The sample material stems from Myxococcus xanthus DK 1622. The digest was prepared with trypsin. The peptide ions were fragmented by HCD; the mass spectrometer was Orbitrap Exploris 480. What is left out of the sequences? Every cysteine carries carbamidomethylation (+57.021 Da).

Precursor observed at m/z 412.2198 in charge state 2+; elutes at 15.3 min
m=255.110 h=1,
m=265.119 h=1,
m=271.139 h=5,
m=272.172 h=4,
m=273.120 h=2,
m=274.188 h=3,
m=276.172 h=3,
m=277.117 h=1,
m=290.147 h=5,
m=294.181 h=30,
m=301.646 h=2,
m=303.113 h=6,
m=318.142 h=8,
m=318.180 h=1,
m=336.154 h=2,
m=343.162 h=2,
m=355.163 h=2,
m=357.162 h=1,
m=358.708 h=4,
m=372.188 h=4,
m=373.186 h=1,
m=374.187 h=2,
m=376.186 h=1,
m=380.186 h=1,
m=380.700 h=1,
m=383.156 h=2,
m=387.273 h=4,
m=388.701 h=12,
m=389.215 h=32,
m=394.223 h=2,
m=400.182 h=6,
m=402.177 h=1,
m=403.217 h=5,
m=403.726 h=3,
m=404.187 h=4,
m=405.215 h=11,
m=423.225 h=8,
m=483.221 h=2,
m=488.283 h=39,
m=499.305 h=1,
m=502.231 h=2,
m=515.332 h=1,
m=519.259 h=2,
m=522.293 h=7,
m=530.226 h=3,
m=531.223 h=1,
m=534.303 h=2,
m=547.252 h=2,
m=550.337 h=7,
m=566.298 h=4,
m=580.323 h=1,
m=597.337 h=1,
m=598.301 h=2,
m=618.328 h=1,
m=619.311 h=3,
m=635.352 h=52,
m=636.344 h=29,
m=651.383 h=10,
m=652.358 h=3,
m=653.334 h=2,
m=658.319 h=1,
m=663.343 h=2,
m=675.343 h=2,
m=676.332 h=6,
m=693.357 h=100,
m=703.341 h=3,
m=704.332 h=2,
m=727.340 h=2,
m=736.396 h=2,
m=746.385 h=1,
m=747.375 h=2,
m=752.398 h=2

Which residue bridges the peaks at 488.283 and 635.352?
The spacing comes out at 147.069. That corresponds to phenylalanine (F), residue mass 147.068.

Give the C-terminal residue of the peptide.
Arginine, i.e. R.

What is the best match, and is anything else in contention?
STFVVDR
Reliability: 99%

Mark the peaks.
{"273.120": "y2-NH3", "290.147": "y2", "318.142": "b3-H2O", "318.180": "y5 2+", "336.154": "b3", "372.188": "y3-NH3", "389.215": "y3", "403.217": "p-H2O 2+", "488.283": "y4", "618.328": "y5-NH3", "635.352": "y5", "736.396": "y6"}
Looks chimeric with: MGNVEFK/2 at m/z 412.70, with y2 294.181, b3 303.113, y3 423.225, y4 522.293, b5 531.223, y6 693.357